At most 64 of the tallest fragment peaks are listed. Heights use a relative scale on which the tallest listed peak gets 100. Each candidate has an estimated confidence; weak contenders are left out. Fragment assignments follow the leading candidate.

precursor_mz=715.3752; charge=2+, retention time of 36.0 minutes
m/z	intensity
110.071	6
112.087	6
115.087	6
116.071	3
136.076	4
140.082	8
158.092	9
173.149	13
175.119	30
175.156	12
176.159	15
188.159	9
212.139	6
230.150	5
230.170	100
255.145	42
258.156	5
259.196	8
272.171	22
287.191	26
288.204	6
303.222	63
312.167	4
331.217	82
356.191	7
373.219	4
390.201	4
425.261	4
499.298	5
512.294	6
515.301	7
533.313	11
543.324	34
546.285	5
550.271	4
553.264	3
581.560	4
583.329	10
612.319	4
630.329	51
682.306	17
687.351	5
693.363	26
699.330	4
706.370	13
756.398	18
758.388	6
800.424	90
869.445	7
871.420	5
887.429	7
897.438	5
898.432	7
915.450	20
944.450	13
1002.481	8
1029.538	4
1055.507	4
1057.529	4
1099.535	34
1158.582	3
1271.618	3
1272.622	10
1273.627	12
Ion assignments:
175.119	y1 +R
272.171	y2 +P
373.219	y3 +T
543.324	y5 +GL
800.424	y8 +GAE
915.450	y9 +N(+0.98)
1002.481	y10 +S
1099.535	y11 +P
550.271	y11++
331.217	b1 +(+229.16)-T
515.301	b3 +PS
630.329	b4 +N(+0.98)
687.351	b5 +G
758.388	b6 +A
887.429	b7 +E
944.450	b8 +G
1057.529	b9 +L
1158.582	b10 +T
158.092	y1-NH3
255.145	y2-NH3
356.191	y3-NH3
897.438	y9-H2O
898.432	y9-NH3
612.319	b4-H2O
303.222	a1
1029.538	a9
706.370	prec-H2O++
112.087	immonium R-NH3
230.170	whole tag
Assignment: (+229.16)-TPSN(+0.98)GAEGLTPR
Probability: 0.99
Modifications: a TMT 6/10/11-plex tag on the N-terminus and deamidation on N4; Theoretical neutral mass: 1428.7412 Da; Precursor mass error: -3.7 ppm; Backbone bonds with an ion: 11 of 11; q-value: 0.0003

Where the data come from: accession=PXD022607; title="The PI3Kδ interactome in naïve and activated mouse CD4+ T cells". Taxonomy: Mus musculus. Sample details: material: CD4+ T cell blasts; extract: streptavidin affinity purification; mixed: p110δ-AviTag vs control pull-down, unstimulated vs TCR-stimulated. Digestion protease: trypsin. Instrument = Q Exactive Plus; fragmentation = HCD.